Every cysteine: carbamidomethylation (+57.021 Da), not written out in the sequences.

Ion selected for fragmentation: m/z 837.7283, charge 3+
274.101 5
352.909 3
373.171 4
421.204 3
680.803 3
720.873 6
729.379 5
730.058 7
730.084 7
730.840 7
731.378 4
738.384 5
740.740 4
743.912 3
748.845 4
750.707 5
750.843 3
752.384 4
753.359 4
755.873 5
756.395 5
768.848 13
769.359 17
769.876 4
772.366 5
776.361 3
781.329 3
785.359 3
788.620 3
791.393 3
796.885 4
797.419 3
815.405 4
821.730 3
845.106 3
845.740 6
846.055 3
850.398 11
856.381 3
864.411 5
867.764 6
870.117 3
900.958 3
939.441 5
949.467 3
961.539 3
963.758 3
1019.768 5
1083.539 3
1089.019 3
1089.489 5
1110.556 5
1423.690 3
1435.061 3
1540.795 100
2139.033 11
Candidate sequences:
1. GSEVPADVGLEMESIAMGNLYNSK (about even, 60%)
Interpreted peaks: 274.101 (b3), 373.171 (b4), 738.384 (y6), 785.359 (y14-NH3 2+), 850.398 (y15 2+), 1110.556 (y10), 2139.033 (y20)

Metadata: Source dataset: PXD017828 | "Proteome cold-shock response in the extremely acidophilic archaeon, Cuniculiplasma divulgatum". The sample analysed here came from Cuniculiplasma divulgatum. Sample details: strain: S5 (JCM 30642T); material: cells; medium: modified DSMZ medium 88. The proteins had been digested by trypsin.